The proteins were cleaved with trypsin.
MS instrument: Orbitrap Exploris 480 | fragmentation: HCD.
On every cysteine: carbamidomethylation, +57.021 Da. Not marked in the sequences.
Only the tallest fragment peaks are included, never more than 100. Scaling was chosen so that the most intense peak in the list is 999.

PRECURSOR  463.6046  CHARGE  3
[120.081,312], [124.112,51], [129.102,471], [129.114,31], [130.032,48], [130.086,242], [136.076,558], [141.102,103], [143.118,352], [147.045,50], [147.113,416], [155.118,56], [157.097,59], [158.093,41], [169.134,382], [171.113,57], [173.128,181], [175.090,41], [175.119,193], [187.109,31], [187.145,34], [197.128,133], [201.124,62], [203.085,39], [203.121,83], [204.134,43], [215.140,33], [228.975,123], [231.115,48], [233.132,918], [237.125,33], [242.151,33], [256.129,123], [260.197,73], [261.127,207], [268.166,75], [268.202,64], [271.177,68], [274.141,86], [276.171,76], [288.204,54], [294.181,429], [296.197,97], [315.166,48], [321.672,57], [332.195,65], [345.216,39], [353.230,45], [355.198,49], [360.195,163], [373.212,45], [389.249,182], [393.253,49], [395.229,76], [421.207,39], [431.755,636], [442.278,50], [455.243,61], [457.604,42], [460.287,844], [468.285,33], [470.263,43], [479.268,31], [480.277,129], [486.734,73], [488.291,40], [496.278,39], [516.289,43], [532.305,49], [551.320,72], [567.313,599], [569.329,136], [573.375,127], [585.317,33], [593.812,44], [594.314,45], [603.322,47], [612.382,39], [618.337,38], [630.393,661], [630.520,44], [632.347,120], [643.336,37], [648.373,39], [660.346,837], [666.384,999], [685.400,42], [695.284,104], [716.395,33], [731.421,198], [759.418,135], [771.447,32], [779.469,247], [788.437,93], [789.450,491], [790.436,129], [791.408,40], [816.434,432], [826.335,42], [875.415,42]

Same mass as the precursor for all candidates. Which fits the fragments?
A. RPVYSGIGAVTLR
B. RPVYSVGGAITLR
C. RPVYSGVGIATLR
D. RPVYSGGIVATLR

Choose C, RPVYSGVGIATLR.

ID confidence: 99%
Annotation: 460.287 y4, 660.346 b6, 630.393 y6, 136.076 imm(Y), 816.434 b8, 731.421 a7, 175.119 y1, 389.249 y3, 759.418 b7, 573.375 y5, 632.347 a6, 788.437 a8, 271.177 y2-NH3, 321.672 b6-H2O 2+, 288.204 y2, 442.278 y4-H2O, 603.322 b5, 353.230 b3, 516.289 b4, 457.604 precursor-H2O 3+, 158.093 y1-NH3, 612.382 y6-H2O, 242.151 int(GIA), 585.317 b5-H2O, 129.114 a1